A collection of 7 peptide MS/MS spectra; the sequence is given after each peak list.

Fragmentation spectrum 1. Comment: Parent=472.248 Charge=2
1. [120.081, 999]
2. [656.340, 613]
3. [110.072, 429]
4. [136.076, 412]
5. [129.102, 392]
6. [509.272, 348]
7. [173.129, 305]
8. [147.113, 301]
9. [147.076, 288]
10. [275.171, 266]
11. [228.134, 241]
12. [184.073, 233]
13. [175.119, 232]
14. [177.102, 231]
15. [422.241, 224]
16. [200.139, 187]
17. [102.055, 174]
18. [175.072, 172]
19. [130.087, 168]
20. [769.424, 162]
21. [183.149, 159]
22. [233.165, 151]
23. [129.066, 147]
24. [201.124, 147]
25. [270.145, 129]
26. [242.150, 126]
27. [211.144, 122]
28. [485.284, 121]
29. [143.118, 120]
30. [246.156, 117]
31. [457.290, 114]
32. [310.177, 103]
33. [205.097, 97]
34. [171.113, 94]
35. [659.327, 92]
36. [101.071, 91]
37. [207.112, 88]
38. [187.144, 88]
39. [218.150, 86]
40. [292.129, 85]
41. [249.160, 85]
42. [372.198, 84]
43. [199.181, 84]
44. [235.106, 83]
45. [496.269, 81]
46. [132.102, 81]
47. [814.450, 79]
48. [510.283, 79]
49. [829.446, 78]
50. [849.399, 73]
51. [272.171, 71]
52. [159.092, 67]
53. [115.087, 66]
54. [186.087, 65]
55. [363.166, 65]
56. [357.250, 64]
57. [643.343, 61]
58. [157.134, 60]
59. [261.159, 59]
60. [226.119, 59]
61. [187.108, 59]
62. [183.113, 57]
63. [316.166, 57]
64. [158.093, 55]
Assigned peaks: immonium F at 120.081 | y1-H2O at 129.102 | y1-NH3 at 130.087 | a2 at 147.076 | y1 at 147.113 | b2 at 175.072 | y2-H2O at 200.139 | y2-NH3 at 201.124 | y2 at 218.150 | b3-H2O at 270.145 | y3 at 275.171 | SFG internal at 292.129 | SFGA internal at 363.166 | y4 at 422.241 | y5 at 509.272 | y6 at 656.340 | y7 at 769.424
Best candidate: SSIFSFGAK
Certainty: 99%
Monoisotopic mass: 942.4811 Da

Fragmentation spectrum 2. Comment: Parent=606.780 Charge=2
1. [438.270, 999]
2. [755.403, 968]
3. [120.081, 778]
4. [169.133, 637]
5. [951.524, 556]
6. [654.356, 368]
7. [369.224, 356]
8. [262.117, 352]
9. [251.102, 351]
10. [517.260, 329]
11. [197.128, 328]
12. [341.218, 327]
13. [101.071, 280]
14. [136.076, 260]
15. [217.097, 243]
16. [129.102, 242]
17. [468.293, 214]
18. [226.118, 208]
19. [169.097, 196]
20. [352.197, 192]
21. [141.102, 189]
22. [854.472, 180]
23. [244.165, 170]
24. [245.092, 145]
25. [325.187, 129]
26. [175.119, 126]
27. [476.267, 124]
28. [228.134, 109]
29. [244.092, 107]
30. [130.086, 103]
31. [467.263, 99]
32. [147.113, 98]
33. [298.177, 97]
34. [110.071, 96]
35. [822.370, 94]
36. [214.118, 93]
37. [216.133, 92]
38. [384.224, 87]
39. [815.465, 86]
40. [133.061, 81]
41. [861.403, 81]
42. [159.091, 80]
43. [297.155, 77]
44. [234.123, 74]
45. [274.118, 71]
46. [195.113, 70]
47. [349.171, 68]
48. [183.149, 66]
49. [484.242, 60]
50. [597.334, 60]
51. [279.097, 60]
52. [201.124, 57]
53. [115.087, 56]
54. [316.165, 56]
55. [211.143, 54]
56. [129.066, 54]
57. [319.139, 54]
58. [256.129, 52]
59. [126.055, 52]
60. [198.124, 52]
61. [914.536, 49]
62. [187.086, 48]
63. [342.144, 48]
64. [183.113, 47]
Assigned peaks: immonium F at 120.081 | immonium Y at 136.076 | a2 at 251.102 | b2 at 279.097 | y3 at 349.171 | y5 at 517.260
Best candidate: DYGNFVPASKD
Certainty: 90%
Monoisotopic mass: 1211.5459 Da

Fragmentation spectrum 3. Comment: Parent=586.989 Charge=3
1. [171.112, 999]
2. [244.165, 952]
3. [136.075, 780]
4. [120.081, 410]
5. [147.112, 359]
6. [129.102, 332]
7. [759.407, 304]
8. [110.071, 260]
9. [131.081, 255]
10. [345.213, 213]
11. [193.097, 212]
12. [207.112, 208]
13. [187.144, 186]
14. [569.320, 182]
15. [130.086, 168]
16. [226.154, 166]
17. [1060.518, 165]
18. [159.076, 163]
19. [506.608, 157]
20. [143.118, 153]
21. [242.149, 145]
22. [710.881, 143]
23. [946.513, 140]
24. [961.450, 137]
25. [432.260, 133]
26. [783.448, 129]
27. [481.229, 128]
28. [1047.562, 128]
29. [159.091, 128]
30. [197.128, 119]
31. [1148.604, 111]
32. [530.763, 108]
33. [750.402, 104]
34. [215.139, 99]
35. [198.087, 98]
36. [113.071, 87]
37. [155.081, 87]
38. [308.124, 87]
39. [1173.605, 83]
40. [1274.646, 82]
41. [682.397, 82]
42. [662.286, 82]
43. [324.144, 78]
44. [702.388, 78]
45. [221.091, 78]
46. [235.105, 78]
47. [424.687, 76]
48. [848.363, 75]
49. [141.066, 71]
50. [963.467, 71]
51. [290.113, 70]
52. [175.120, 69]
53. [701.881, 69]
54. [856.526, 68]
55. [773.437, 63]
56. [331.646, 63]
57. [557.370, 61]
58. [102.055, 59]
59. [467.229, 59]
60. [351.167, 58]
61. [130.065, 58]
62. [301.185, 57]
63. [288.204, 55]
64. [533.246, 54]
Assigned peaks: immonium E at 102.055 | immonium H at 110.071 | y1-H2O at 129.102 | y1-NH3 at 130.086 | a2 at 143.118 | y1 at 147.112 | immonium W at 159.091 | b2 at 171.112 | y2-H2O at 226.154 | b3 at 242.149 | y2 at 244.165 | y3 at 345.213 | y14³⁺ at 506.608 | PGSGPH internal at 533.246 | y5 at 557.370 | y13-H2O²⁺ at 701.881 | y13-H2O²⁺ 13C at 702.388 | y13²⁺ at 710.881 | y14-H2O²⁺ at 750.402 | y14²⁺ at 759.407 | y7 at 856.526
Best candidate: LGAPGSGPHEWLVLTPK
Certainty: 99%
Monoisotopic mass: 1757.9465 Da

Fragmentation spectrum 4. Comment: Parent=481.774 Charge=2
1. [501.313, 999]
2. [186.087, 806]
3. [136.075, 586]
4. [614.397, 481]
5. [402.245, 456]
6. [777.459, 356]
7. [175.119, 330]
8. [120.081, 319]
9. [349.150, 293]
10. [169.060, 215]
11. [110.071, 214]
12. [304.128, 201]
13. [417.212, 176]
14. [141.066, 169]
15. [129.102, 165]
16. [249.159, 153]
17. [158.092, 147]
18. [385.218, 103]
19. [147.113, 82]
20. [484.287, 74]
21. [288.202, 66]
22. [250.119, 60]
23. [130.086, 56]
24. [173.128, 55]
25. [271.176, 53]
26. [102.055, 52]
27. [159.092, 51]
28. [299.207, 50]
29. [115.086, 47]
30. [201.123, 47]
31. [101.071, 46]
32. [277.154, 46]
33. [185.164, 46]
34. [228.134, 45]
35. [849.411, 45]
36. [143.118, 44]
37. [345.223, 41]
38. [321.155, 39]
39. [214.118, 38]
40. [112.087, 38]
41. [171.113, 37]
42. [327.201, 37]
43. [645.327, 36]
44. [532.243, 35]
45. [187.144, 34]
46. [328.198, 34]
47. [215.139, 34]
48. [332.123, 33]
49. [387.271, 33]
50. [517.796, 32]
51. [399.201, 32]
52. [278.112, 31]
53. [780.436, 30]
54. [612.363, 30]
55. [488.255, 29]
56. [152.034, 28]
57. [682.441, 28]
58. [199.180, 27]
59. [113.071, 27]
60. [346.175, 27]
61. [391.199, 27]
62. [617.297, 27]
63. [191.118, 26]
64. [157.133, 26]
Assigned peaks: immonium R-NH3 at 112.087 | immonium Y at 136.075 | GL-CO internal at 143.118 | a2 at 158.092 | b2-NH3 at 169.060 | GL internal at 171.113 | y1 at 175.119 | b2 at 186.087 | VGG internal at 214.118 | GGL internal at 228.134 | YI-CO internal at 249.159 | NY-CO internal at 250.119 | y2-NH3 at 271.176 | YI internal at 277.154 | NY internal at 278.112 | y2 at 288.202 | a3 at 321.155 | IVGG internal at 327.201 | y3-NH3 at 328.198 | b3-NH3 at 332.123 | y3 at 345.223 | b3 at 349.150 | y4-NH3 at 385.218 | NYI internal at 391.199 | y4 at 402.245 | y5-NH3 at 484.287 | y5 at 501.313 | y6 at 614.397 | y7 at 777.459
Best candidate: ANYIVGGLR
Certainty: 99%
Monoisotopic mass: 961.5345 Da

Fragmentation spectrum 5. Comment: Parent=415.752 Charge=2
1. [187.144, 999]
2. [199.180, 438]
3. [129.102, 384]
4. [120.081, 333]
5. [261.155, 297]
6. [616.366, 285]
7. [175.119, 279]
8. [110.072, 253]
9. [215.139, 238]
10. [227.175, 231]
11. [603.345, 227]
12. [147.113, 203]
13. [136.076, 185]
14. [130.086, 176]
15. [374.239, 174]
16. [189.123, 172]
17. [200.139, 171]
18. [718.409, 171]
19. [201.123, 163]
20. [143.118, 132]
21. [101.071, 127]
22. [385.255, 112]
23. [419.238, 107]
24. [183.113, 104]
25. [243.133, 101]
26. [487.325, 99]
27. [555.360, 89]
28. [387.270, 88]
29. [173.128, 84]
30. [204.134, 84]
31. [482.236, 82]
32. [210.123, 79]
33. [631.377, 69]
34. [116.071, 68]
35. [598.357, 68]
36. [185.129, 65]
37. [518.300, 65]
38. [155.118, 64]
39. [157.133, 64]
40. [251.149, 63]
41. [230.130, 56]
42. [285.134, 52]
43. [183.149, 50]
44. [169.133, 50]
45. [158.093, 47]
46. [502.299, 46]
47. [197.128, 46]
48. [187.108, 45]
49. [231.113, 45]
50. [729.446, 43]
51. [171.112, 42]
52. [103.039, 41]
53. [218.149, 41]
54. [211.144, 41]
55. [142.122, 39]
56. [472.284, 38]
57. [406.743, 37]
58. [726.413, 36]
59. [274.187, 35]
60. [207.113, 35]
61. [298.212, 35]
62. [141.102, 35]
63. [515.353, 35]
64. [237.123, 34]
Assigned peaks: y1-H2O at 129.102 | y1-NH3 at 130.086 | y1 at 147.113 | y2-NH3 at 187.108 | a2 at 187.144 | b2-H2O at 197.128 | y2 at 204.134 | b2 at 215.139 | y3 at 261.155 | y4 at 374.239 | precursor-H2O²⁺ at 406.743 | y5 at 487.325 | y6-H2O at 598.357 | y6 at 616.366 | y7 at 729.446
Best candidate: TLELLGGK
Certainty: 99%
Monoisotopic mass: 829.4909 Da

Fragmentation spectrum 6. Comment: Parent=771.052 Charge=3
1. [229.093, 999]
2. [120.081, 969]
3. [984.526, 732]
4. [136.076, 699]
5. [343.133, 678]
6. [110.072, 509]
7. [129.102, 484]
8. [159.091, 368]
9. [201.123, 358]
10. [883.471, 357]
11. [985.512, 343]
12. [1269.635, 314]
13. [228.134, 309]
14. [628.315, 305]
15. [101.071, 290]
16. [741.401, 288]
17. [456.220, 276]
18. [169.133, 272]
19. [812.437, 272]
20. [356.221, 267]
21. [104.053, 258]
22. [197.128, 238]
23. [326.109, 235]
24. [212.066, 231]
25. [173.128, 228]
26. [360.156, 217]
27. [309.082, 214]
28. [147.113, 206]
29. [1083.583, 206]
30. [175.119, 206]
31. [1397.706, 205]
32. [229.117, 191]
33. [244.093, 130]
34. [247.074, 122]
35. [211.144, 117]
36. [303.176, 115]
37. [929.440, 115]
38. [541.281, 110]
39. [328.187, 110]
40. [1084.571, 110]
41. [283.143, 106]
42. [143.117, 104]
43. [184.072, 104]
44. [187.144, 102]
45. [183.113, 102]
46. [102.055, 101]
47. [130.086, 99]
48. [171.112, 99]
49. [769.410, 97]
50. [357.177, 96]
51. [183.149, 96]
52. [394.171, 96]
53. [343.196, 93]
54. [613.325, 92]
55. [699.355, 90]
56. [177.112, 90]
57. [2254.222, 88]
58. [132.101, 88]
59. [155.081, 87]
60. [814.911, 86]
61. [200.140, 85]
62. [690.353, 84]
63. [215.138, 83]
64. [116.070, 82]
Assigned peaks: immonium Q at 101.071 | immonium M at 104.053 | immonium H at 110.072 | AV-CO internal at 143.117 | AV internal at 171.112 | VT-CO internal at 173.128 | y1 at 175.119 | VT-H2O internal at 183.113 | NI-CO internal at 200.140 | VT internal at 201.123 | b2-NH3 at 212.066 | NI internal at 228.134 | b2 at 229.093 | ID internal at 229.117 | QD internal at 244.093 | DM internal at 247.074 | y3 at 303.176 | b3-NH3 at 326.109 | b3 at 343.133 | AVTA internal at 343.196 | IDM internal at 360.156 | b4 at 456.220 | y5 at 541.281 | y6 at 628.315 | y14-H2O²⁺ at 690.353 | y14²⁺ at 699.355 | y7 at 741.401 | y8 at 812.437 | y9 at 883.471 | y10 at 984.526 | y11 at 1083.583 | y13 at 1269.635 | y14 at 1397.706
Best candidate: NNNIIDMVQDAVTAALSHTGAR
Certainty: 99%
Monoisotopic mass: 2310.1386 Da

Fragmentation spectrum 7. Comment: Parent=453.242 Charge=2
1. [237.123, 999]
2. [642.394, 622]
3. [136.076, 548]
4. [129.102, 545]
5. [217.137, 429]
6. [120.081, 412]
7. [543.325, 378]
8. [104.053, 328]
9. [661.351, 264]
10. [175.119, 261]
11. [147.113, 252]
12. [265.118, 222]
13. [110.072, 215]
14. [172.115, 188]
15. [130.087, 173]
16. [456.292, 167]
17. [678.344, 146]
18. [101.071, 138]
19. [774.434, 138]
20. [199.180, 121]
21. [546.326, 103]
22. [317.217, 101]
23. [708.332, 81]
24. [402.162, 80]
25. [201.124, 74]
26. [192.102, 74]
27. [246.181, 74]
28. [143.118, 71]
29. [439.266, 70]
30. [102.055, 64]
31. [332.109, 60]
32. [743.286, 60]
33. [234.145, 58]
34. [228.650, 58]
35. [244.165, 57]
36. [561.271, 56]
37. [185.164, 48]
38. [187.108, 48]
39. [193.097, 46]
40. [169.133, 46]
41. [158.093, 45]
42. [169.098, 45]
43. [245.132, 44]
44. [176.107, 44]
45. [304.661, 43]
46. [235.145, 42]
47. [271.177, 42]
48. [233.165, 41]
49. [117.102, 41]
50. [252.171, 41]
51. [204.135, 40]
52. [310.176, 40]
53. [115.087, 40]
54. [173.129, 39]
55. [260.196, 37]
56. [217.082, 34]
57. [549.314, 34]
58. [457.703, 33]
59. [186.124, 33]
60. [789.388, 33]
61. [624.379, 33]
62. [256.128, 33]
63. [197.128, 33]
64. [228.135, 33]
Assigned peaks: immonium Q at 101.071 | immonium M at 104.053 | y1-H2O at 129.102 | y1-NH3 at 130.087 | y1 at 147.113 | a2 at 217.137 | b2 at 245.132 | y2 at 260.196 | y3 at 317.217 | DTQG internal at 402.162 | y5 at 546.326 | y6 at 661.351 | y7 at 774.434
Best candidate: MLDTQGLK
Certainty: 99%
Monoisotopic mass: 904.4688 Da

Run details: The sample derives from Drosophila melanogaster. The digesting enzyme was trypsin. These are HCD spectra acquired on Q Exactive.